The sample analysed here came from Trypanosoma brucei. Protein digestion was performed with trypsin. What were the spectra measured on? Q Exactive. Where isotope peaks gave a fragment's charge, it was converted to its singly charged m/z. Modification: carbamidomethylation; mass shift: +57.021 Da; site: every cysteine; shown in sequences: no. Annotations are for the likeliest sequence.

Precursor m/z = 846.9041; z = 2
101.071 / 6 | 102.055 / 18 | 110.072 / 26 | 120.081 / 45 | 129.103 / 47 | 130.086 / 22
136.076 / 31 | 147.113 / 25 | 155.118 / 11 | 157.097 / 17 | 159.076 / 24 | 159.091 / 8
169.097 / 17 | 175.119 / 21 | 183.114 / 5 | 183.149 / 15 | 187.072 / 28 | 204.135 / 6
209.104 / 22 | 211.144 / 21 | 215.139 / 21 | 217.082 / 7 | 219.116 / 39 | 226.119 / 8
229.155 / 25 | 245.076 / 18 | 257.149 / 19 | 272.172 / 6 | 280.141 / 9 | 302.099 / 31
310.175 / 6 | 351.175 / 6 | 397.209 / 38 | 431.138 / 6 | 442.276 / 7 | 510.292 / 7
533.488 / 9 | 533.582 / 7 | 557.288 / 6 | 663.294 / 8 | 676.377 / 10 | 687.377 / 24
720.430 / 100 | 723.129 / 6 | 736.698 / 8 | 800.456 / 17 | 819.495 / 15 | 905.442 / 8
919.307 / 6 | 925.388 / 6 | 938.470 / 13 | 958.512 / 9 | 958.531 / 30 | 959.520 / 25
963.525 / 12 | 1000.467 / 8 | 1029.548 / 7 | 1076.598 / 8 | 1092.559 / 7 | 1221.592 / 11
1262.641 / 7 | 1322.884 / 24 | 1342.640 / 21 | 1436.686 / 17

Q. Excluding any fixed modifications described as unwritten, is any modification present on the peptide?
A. No modifications to list.

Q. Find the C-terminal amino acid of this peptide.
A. K (lysine).

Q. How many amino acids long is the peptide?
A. The peptide has 15 residues.

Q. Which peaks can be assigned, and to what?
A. y1+ +K 147.113, y2+ +Y 310.175, y3+ +S 397.209, y4+ +L 510.292, y6+ +PI 720.430, y7+ +V 819.495, y9+ +EQ 1076.598, b2+ +DA 187.072, b3+ +D 302.099, b4+ +E 431.138, y1-H2O+ 129.103, y1-NH3+ 130.086, a2+ 159.076, immonium Q 101.071, immonium E 102.055, immonium Y 136.076

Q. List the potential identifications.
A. DADEGEEQVPILSYK
ID confidence: high, 99%